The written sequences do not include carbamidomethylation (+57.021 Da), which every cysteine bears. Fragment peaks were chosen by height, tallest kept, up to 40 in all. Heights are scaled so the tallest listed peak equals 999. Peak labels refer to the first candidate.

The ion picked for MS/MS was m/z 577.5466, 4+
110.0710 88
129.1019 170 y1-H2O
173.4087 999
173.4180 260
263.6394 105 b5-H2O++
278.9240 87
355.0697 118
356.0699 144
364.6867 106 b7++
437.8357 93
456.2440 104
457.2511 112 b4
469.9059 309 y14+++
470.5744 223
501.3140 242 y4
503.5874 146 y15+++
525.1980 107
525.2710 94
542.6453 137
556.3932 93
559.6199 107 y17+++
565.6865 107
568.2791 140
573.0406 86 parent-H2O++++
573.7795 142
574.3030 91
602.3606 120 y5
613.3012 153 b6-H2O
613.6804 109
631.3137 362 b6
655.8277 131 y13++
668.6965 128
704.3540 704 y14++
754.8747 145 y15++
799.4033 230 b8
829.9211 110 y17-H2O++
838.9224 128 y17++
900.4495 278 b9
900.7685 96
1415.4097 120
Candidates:
1. RSNVSSPATPTASSSSSTTPTRK, 0.90
Molecular formula: C92H159N31O38 | Mass error: +4.8 ppm | Organism: Homo sapiens | Neutral mass: 2306.157 Da

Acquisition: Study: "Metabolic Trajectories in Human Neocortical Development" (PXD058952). The sample is from Homo sapiens. Proteins were digested with trypsin. Acquired on Orbitrap Fusion with HCD.